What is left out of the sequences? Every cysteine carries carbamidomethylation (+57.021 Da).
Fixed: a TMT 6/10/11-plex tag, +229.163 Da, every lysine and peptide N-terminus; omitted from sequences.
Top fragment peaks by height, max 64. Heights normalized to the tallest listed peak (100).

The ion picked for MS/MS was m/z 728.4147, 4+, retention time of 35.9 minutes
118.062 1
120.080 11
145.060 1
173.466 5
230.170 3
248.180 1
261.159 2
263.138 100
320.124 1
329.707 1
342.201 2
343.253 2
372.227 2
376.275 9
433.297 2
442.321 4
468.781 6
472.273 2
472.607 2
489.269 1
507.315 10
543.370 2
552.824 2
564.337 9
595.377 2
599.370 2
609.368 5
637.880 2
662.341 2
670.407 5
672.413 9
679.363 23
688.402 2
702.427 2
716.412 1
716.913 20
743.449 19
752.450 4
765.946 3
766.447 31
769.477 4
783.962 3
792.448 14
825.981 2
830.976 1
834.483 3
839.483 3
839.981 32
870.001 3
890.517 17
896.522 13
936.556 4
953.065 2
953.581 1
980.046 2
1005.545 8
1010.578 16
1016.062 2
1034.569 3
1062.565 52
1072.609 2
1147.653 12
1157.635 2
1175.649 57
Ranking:
  SFKDPAIGTGVFLLDVLN[Deamidated]GMK, 90%
Elemental formula: C126[13C]12H223N26[15N]3O36S | Cleavages seen: 16 of 20 | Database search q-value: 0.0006 | From protein: Fimbrin (CTHT_0045270, G0S9B9) | Organism: Chaetomium thermophilum | Observed mass: 2909.630 Da
What each peak is: 376.275 (y1); 507.315 (y2); 564.337 (y3); 679.363 (y4); 792.448 (y5); 936.556 (b4); 468.781 (b4^2); 552.824 (b6^2); 609.368 (b7^2); 637.880 (b8^2); 688.402 (b9^2); 716.913 (b10^2); 766.447 (b11^2); 839.981 (b12^2); 896.522 (b13^2); 953.065 (b14^2); 1010.578 (b15^2); 662.341 (y4-17); 830.976 (b12-18^2); 342.201 (internal-LLD); 489.269 (internal-FLLD); 120.080 (imm F); 230.170 (tag ion)

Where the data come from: The analysed material came from Thermochaetoides thermophila. Digestion enzyme: trypsin. Measured on Q Exactive Plus (HCD).